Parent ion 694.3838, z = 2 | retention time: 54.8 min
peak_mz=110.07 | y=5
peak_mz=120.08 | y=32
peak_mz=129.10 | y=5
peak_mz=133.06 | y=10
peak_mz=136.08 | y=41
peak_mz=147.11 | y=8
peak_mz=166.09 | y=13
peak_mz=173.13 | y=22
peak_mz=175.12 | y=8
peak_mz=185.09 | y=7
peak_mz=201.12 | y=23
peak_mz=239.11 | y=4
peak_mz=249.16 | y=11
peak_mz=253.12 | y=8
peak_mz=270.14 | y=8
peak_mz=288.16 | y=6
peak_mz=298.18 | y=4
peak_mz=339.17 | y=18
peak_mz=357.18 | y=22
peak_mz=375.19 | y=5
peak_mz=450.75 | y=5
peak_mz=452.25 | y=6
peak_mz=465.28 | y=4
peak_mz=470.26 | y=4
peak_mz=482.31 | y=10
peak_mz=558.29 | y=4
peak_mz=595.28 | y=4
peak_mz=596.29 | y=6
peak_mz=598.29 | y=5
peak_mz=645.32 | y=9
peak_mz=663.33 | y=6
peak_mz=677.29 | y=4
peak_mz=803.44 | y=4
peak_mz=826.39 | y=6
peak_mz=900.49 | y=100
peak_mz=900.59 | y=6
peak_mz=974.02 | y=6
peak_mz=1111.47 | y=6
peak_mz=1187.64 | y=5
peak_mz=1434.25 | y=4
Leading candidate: SLSSIPSSFPPLR (prob. 99%)
Calculated mass: 1386.7507 Da
Neutral mass: 1386.753 Da
Residues whose order the peaks leave open: S1-L2, S7-F9, P10-L12
Peaks accounted for:
120.08: Imm-F
173.13: a2
175.12: y1
185.09: int. PS
201.12: b2
270.14: b3-18
288.16: b3
298.18: int. SIP
357.18: b4-18
375.19: b4
450.75: y8^2
465.28: y4-17
470.26: b5-18
482.31: y4
803.44: y7
900.49: y8
1187.64: y11

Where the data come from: The digesting enzyme was trypsin. MS/MS acquired on Q Exactive HF-X.